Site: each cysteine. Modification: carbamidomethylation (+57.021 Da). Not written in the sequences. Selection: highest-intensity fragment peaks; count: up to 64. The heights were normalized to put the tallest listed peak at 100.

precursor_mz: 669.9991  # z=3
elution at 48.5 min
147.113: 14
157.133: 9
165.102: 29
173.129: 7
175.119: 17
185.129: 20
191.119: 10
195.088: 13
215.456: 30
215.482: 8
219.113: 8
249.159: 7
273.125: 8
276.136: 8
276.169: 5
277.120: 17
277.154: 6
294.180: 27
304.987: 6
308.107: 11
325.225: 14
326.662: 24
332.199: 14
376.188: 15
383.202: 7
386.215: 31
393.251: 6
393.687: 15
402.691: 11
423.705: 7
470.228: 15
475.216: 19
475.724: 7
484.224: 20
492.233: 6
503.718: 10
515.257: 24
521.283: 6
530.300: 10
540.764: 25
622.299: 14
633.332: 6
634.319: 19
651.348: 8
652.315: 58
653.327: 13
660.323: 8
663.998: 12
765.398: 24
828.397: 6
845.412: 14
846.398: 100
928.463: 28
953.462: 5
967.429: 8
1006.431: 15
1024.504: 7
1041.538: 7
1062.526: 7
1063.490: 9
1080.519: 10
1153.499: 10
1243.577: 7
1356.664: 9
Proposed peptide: HGTGHGIGSYLYIHEGPGR (prob. 0.99)
PTMs: none
Theoretical neutral mass: 2006.9711 Da
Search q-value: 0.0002
Observed mass: 2006.975 Da
Stretches of unproven order: H1-G2, T3-I7, G8-S9, P17-G18
Annotated peaks:
| m/z | ion |
|---|---|
| 165.10 | y3++ |
| 175.12 | y1+ |
| 195.09 | b2+ |
| 249.16 | int YL-CO |
| 277.15 | int YL |
| 326.66 | y6++ |
| 383.20 | y7++ |
| 386.22 | y4+ |
| 393.69 | b9-H2O++ |
| 402.69 | b9++ |
| 475.22 | b10-H2O++ |
| 484.22 | b10++ |
| 515.26 | y5+ |
| 521.28 | y9++ |
| 540.76 | b11++ |
| 622.30 | b12++ |
| 652.32 | y6+ |
| 660.32 | b7+ |
| 664.00 | precursor-H2O+++ |
| 765.40 | y7+ |
| 928.46 | y8+ |
| 967.43 | b10+ |
| 1024.50 | y9-NH3+ |
| 1041.54 | y9+ |
| 1062.53 | b11-H2O+ |
| 1080.52 | b11+ |
| 1243.58 | b12+ |
| 1356.66 | b13+ |

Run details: Digest: trypsin. MS instrument: Q Exactive HF-X | fragmentation: HCD.